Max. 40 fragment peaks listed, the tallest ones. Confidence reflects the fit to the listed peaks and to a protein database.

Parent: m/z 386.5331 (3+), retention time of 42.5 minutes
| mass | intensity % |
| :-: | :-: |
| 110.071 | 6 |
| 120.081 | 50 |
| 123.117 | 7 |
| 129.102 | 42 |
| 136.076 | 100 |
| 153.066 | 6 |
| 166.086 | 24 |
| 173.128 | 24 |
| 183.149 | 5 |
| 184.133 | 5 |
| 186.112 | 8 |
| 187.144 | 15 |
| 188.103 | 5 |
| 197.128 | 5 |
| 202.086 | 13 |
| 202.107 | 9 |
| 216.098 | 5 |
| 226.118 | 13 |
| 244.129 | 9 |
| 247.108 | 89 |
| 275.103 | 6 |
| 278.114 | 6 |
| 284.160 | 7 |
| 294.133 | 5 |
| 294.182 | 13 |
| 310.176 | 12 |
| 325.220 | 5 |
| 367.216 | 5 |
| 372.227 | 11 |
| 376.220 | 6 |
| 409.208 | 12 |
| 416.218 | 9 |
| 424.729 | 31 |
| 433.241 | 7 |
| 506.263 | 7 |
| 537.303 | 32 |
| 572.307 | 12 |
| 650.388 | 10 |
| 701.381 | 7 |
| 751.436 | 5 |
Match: EYNTIKDKF
P(correct): 99%
Modifications: none; Calculated monoisotopic mass: 1156.5764 Da; Mass error: +0.9 ppm; Intensity explained: 53%; Cleavages seen: 7 of 8; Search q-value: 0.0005; From protein: Protein mono-ADP-ribosyltransferase PARP15 (PARP15, Q460N3); Organism: Homo sapiens
Ions assigned: 136.076 (imm(Y)), 120.081 (imm(F)), 537.303 (y4), 424.729 (y7-NH3++), 166.086 (y1), 294.182 (y2), 409.208 (y3), 372.227 (internal KDK), 650.388 (y5), 244.129 (internal KD), 506.263 (y8-NH3++), 433.241 (y7++), 278.114 (internal YN), 275.103 (b2-H2O), 376.220 (y6++), 751.436 (y6), 188.103 (internal NT-CO), 367.216 (y6-H2O++), 216.098 (internal NT)

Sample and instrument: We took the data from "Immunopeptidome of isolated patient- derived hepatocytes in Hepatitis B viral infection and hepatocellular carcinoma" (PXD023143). The sample originates from Homo sapiens. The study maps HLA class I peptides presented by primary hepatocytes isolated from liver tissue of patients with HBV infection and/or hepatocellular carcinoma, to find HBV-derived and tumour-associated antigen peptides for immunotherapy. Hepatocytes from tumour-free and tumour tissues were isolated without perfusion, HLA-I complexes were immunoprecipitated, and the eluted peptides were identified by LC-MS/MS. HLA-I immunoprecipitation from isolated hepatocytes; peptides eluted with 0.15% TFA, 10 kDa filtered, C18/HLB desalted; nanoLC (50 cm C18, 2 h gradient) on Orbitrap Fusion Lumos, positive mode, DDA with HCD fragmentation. Recorded for this sample: extract: HLA-I bound peptides (immunoprecipitation). Prep note: protease digestion skipped. Fragment spectra were generated by HCD and measured on Orbitrap Fusion Lumos.